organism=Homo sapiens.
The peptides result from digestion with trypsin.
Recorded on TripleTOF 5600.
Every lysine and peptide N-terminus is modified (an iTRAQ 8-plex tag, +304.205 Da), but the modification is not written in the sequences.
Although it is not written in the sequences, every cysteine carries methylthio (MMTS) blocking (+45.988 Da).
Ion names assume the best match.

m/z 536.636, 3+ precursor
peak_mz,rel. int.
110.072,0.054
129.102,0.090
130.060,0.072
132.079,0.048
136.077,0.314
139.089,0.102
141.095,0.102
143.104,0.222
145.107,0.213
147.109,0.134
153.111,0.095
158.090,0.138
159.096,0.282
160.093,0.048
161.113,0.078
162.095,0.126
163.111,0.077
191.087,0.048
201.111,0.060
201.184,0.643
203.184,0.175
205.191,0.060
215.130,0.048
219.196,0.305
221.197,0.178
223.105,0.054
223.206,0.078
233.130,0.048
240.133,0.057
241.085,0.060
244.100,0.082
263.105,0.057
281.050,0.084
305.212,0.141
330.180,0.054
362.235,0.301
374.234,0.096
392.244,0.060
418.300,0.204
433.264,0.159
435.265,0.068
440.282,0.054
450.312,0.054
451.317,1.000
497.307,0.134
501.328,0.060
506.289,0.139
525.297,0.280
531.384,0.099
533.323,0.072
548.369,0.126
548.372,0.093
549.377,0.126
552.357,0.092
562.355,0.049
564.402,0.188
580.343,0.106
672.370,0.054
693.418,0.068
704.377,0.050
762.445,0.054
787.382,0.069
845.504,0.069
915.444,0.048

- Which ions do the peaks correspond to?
  451.32 [y1 +K] | 564.40 [y2 +L] | 362.24 [b1 +G] | 525.30 [b2 +Y] | 672.37 [b3 +F] | 787.38 [b4 +D] | 915.44 [b5 +Q] | 497.31 [a2] | 136.08 [immonium Y] | 305.21 [cleaved tag]

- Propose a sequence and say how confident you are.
  GYFDQELK (prob. 0.99)

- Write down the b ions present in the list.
  b1, b2, b3, b4 and b5.

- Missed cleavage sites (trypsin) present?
  There are none.

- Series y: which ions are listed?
  y1 and y2.